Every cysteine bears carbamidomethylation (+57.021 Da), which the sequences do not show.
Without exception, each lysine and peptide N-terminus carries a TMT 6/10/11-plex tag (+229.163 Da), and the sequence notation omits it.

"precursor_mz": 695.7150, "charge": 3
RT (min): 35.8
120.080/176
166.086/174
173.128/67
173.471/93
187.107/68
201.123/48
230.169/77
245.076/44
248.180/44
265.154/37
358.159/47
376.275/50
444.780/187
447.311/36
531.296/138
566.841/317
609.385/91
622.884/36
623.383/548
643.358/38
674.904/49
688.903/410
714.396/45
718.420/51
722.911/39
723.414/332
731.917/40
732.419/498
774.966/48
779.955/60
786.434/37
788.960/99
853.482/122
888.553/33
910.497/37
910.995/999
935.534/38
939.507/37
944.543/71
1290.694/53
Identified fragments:
166.086 → y1
265.154 → y2
531.296 → b3
888.553 → b4
444.780 → b4²⁺
566.841 → b6²⁺
623.383 → b7²⁺
688.903 → b8²⁺
732.419 → b9²⁺
788.960 → b10²⁺
853.482 → b11²⁺
910.995 → b12²⁺
723.414 → b9-H2O²⁺
779.955 → b10-H2O²⁺
173.128 → internal-SI-CO
201.123 → internal-SI
245.076 → internal-ED
358.159 → internal-IED
120.080 → immonium F
230.169 → cleaved tag
Ranking: {"SVDKPFLMSIEDVF": "99%"}
Modified residues: only the fixed ones
Theoretical neutral mass: 2084.1270 Da
Share of listed intensity explained: 81%
Bond coverage: 10 of 13
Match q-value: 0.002
Protein: Elongation factor Tu (CTHT_0065730, G0SGB5)
Position in protein: 250-263
Precursor neutral mass: 2084.123 Da
Peptide ends: one end was not made by the enzyme
Stretches of unproven order: S1-D3, P5-F6

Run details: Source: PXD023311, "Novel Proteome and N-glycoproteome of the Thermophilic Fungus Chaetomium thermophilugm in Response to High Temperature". The analysed material came from Thermochaetoides thermophila. Digested with trypsin. For these measurements the instrument was Q Exactive Plus and fragmentation was done by HCD.